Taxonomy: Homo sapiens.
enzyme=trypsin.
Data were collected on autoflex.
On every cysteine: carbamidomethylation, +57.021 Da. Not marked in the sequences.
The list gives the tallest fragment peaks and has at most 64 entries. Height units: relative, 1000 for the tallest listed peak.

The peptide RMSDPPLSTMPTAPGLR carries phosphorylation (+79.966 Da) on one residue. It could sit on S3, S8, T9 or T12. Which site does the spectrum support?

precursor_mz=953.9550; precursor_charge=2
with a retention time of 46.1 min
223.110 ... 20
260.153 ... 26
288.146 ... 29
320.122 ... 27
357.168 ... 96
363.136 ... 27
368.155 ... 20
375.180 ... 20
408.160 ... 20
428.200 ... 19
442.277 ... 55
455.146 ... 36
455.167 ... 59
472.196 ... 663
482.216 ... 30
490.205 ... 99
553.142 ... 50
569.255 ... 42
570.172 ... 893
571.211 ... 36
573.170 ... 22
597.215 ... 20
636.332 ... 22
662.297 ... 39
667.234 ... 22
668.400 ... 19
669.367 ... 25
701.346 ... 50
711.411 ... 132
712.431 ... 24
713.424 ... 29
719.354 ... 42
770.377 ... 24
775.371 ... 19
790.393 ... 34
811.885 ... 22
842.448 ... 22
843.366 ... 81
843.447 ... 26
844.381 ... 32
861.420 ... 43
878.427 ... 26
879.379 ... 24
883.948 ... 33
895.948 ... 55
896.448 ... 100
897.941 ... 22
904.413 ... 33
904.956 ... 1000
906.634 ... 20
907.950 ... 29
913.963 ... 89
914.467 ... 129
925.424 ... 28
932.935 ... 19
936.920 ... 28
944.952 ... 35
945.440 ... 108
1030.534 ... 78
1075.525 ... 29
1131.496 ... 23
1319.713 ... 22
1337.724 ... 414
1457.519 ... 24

Ion(s) b4+ at 570.172, y10+ at 1030.534 and y13+ at 1337.724: match for S3, no match for S8. b4+ at 570.172, y10+ at 1030.534 and y13+ at 1337.724 can be matched with the modification on S3, but not with it on T9. Putting the modification on S3 matches b4+ at 570.172, y7+ at 711.411 and y13+ at 1337.724; putting it on T12 does not. S3 carries the modification: RMS[+79.9663]DPPLSTMPTAPGLR.

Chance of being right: 99%
Annotation:
- 260.153: a2+
- 288.146: b2+
- 357.168: b3-H3PO4+
- 442.277: y4+
- 455.146: b3+
- 472.196: b4-H3PO4+
- 553.142: b4-NH3+
- 569.255: b5-H3PO4+
- 570.172: b4+
- 667.234: b5+
- 669.367: y13++
- 711.411: y7+
- 842.448: y8+
- 904.956: p-H3PO4++
- 944.952: p-H2O++
- 945.440: p-NH3++
- 1030.534: y10+
- 1319.713: y13-H2O+
- 1337.724: y13+